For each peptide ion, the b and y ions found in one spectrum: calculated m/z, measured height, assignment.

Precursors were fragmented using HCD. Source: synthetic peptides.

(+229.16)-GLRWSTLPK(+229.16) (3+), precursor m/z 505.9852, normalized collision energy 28
237.168 | 32 y2++
278.692 | 28 b3++
293.710 | 2 y3++
371.732 | 5 b4++
376.276 | 10 y1+
415.248 | 9 b5++
465.772 | 17 b6++
473.328 | 100 y2+
522.314 | 39 b7++
570.840 | 4 b8++
586.413 | 8 y3+
687.460 | 6 y4+
774.492 | 3 y5+
960.572 | 4 y6+
1043.620 | 4 b7+

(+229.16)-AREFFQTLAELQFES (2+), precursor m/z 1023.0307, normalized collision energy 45
106.050 | 9 y1+
301.207 | 13 b1+
457.308 | 14 b2+
555.301 | 100 b7++
586.351 | 9 b3+
611.843 | 63 b8++
647.361 | 51 b9++
711.883 | 17 b10++
733.419 | 8 b4+
880.488 | 19 b5+
1008.546 | 13 b6+
1109.594 | 18 b7+
1222.678 | 8 b8+
1293.715 | 7 b9+
1422.758 | 8 b10+

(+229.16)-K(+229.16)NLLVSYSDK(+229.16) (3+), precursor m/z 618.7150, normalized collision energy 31
294.218 | 4 b1++
351.239 | 10 b2++
376.276 | 50 y1+
407.781 | 48 b3++
464.323 | 100 b4++
491.303 | 13 y2+
513.857 | 94 b5++
557.373 | 48 b6++
578.335 | 40 y3+
638.905 | 13 b7++
682.421 | 10 b8++
739.935 | 26 b9++
741.398 | 21 y4+
828.430 | 47 y5+
927.498 | 19 y6+
1040.583 | 8 y7+

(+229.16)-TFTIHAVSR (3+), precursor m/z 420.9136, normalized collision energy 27
175.119 | 7 y1+
262.151 | 5 y2+
285.161 | 93 y5++
331.218 | 4 b1+
341.703 | 4 y6++
361.219 | 29 y3+
432.257 | 100 y4+
450.761 | 11 b6++
465.761 | 2 y8++
478.286 | 12 b2+
500.295 | 2 b7++
543.811 | 1 b8++
569.315 | 39 y5+
579.334 | 58 b3+
682.399 | 3 y6+
692.418 | 57 b4+

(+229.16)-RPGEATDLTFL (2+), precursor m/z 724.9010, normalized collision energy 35
132.102 | 3 y1+
279.170 | 17 y2+
386.271 | 7 b1+
421.240 | 2 b6++
478.754 | 100 b7++
535.296 | 20 b8++
585.819 | 26 b9++
659.354 | 5 b10++
669.388 | 3 b4+
956.500 | 17 b7+
1069.584 | 5 b8+
1170.632 | 5 b9+

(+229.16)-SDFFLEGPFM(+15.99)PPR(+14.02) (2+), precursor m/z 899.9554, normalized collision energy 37
189.135 | 16 y1+
286.187 | 5 y2+
317.202 | 18 b1+
383.240 | 32 y3+
432.229 | 100 b2+
530.276 | 2 y4+
579.298 | 41 b3+
726.366 | 60 b4+
774.397 | 2 y6+
831.418 | 12 y7+
839.450 | 48 b5+
960.461 | 5 y8+
968.493 | 58 b6+
1025.514 | 48 b7+
1073.545 | 3 y9+
1122.567 | 3 b8+
1220.613 | 2 y10+
1269.635 | 22 b9+
1367.682 | 2 y11+
1416.671 | 4 b10+

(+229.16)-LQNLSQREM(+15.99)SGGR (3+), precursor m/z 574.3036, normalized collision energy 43
175.119 | 45 y1+
232.140 | 6 y2+
289.162 | 46 y3+
343.254 | 50 b1+
376.194 | 43 y4+
471.313 | 66 b2+
535.319 | 19 b7++
585.356 | 100 b3+
599.841 | 5 b8++
698.440 | 22 b4+
785.472 | 12 b5+
913.530 | 7 b6+

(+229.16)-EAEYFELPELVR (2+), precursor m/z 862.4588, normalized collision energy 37
175.119 | 100 y1+
274.187 | 7 y2+
359.213 | 59 b1+
387.271 | 37 y3+
430.250 | 29 b2+
516.314 | 2 y4+
559.292 | 58 b3+
613.367 | 31 y5+
722.356 | 44 b4+
726.451 | 47 y6+
855.493 | 12 y7+
869.424 | 31 b5+
998.467 | 82 b6+
1002.562 | 16 y8+
1111.551 | 43 b7+
1165.625 | 26 y9+
1208.604 | 2 b8+
1294.668 | 12 y10+
1337.646 | 9 b9+
1365.705 | 27 y11+
1450.730 | 3 b10+

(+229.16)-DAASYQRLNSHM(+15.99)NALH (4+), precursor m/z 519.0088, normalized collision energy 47
156.077 | 100 y1+
269.161 | 9 y2+
340.198 | 3 y3+
345.197 | 19 b1+
416.234 | 23 b2+
454.241 | 3 y4+
487.271 | 23 b3+
491.586 | 2 b11+++
511.267 | 16 b7++
567.809 | 3 b8++
574.303 | 23 b4+
624.830 | 18 b9++
668.346 | 26 b10++
736.876 | 6 b11++
737.367 | 10 b5+
865.425 | 4 b6+